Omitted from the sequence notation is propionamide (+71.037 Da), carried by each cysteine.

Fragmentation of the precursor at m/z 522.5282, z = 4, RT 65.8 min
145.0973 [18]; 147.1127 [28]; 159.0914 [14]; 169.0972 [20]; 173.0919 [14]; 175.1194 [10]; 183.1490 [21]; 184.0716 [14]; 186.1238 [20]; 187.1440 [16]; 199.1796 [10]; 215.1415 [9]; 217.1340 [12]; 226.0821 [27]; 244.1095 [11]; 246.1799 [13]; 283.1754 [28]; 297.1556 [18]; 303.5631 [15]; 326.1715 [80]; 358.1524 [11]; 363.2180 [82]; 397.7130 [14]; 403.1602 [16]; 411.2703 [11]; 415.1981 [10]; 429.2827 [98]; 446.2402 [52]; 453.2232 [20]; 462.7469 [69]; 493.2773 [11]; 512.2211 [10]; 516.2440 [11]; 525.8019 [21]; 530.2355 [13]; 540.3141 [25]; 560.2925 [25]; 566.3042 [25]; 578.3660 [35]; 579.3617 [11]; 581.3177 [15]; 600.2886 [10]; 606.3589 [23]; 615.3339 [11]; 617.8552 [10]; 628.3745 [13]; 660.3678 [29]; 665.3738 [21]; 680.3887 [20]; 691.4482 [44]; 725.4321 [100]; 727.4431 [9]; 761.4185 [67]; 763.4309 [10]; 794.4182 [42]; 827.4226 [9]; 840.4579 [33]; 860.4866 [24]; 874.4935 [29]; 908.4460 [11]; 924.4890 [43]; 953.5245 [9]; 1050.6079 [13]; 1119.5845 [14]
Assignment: [Acetyl]-SNPFAHLVEPLDPAQPGKK
Confidence in the match: 0.99
Molecular formula: C95H147N25O28
Calculated monoisotopic mass: 2086.0847 Da
Precursor error: -0.5 ppm
Share of listed intensity explained: 44%
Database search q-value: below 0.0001
From protein: Cytoplasmic aconitate hydratase (ACO1, Q0VCU1)
Organism: Bos taurus
Precursor neutral mass: 2086.084 Da
Order taken from the database: S1-N2, P3-V8, A14-Q15, P16-K18
Interpreted peaks: y1 = 147.11; y4^2 = 215.14; b2-H2O = 226.08; internal PGK = 283.18; internal PAQ = 297.16; internal VEP = 326.17; y7^2 = 363.22; y4-H2O = 411.27; y4 = 429.28; internal PFAH = 453.22; y10^2 = 525.80; y5-NH3 = 540.31; internal PFAHL = 566.30; y11-H2O^2 = 581.32; y17^3 = 615.33; y6 = 628.37; internal PFAHLV = 665.37; y7 = 725.43; y8 = 840.46; b8 = 908.45; y9 = 953.52; y10 = 1050.61
Likely also present: LKAPPALLTWDIVK (3+, m/z 522.32): y2 = 246.18; b6 = 578.37; y5 = 660.37; b7 = 691.45; y6 = 761.42

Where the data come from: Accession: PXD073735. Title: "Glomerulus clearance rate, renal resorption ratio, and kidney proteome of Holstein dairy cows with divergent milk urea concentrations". Material from Bos taurus was analysed. Sample conditions: strain: German Holstein; material: kidney cortex and medulla; medium: total mixed ration, 15% crude protein. Protease: trypsin. Note that the instrument was Q Exactive HF.